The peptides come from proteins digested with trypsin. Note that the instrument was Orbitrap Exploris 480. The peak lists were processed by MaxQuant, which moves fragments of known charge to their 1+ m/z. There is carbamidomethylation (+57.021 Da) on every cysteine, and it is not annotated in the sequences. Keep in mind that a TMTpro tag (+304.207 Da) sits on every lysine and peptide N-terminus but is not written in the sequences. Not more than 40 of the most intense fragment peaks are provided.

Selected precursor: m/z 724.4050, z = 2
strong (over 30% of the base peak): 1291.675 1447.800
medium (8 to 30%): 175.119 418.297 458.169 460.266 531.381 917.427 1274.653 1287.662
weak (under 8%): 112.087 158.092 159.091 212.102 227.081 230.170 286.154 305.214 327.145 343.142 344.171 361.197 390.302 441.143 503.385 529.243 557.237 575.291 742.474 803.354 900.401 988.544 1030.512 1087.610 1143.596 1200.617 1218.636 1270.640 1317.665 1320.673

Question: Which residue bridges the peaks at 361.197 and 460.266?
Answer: The gap is 99.069, which matches valine (V), residue mass 99.068.

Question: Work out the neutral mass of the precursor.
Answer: Take the m/z, subtract 1.00728, multiply what remains by 2, and you get 1446.795 Da.

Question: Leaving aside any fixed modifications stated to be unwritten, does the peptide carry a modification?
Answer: No, none.

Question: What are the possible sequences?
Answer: LIPNMDVWR (very strong)

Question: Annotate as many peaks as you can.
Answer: 175.119 is y(1) | 361.197 is y(2) | 460.266 is y(3) | 575.291 is y(4) | 917.427 is y(7) | 1030.512 is y(8) | 418.297 is b(1) | 531.381 is b(2) | 742.474 is b(4) | 988.544 is b(6) | 1087.610 is b(7) | 158.092 is y(1)-NH3 | 344.171 is y(2)-NH3 | 803.354 is y(6)-NH3 | 900.401 is y(7)-NH3 | 390.302 is a(1) | 503.385 is a(2) | 1447.800 is p | 212.102 is int(PN) | 286.154 is int(VW) | 343.142 is int(PNM) | 458.169 is int(PNMD) | 557.237 is int(PNMDV) | 112.087 is imm(R-NH3) | 159.091 is imm(W) | 305.214 is tag ion

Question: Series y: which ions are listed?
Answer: y1, y2, y3, y4, y7 and y8.

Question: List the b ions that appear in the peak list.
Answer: b1, b2, b4, b6 and b7.

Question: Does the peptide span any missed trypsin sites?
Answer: There are none.

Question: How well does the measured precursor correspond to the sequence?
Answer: The calculated m/z equals 724.4062; accordingly, the error equals -1.6 ppm.